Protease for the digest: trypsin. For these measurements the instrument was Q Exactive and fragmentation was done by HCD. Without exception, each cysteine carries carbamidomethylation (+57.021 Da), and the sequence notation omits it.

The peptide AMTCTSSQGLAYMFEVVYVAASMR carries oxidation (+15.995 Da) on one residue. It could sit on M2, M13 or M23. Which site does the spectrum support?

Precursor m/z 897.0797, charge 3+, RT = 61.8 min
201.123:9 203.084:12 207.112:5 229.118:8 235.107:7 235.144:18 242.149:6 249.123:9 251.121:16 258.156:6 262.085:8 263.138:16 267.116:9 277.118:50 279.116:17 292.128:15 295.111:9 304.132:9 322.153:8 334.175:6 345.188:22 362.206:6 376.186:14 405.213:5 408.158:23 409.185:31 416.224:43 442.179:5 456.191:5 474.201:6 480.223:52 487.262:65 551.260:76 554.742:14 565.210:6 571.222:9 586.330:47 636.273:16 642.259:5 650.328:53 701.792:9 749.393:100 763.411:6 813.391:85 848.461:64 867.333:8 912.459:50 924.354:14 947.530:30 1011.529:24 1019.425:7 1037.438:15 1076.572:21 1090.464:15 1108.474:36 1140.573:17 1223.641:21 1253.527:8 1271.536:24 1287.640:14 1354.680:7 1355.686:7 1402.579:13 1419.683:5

Position of the modification: M23. Written out: AMTCTSSQGLAYMFEVVYVAASM[+15.9949]R. M23 accounts for y5 at 551.260, y6 at 650.328 and y7 at 813.391, which M13 cannot do. The assignment to M23 agrees with y5 at 551.260, y6 at 650.328 and y7 at 813.391, while the assignment to M2 does not.

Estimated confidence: near certain, 99%
Peak assignments:
y2: 322.15
y3: 409.19
y4: 480.22
y5: 551.26
y6: 650.33
y7: 813.39
y8: 912.46
y9: 1011.53
y10: 1140.57
y11: 1287.64
b2: 203.08
b3: 304.13
b5: 565.21
b8: 867.33
b9: 924.35
b10: 1037.44
b11: 1108.47
b12: 1271.54
b13: 1402.58
y2-CH4SO: 258.16
y3-CH4SO: 345.19
y4-CH4SO: 416.22
y5-CH4SO: 487.26
y6-CH4SO: 586.33
y7-CH4SO: 749.39
y8-CH4SO: 848.46
y9-CH4SO: 947.53
y10-CH4SO: 1076.57
y11-CH4SO: 1223.64
y12-CH4SO: 1354.68
b10-H2O: 1019.43
b11-H2O: 1090.46
b12-H2O: 1253.53
int EV-CO: 201.12
int AY-CO: 207.11
int EV: 229.12
int AY: 235.11
int VY-CO: 235.14
int GLA: 242.15
int FE-CO: 249.12
int MF-CO: 251.12
int TC: 262.09
int VY: 263.14
int YM-CO: 267.12
int FE: 277.12
int MF: 279.12
int YM: 295.11
int YVA: 334.18
int VVY: 362.21
int FEV: 376.19
int GLAY: 405.21
int MFE: 408.16
int YMF: 442.18
int YMFE: 571.22
y12-CH4SO iso1: 1355.69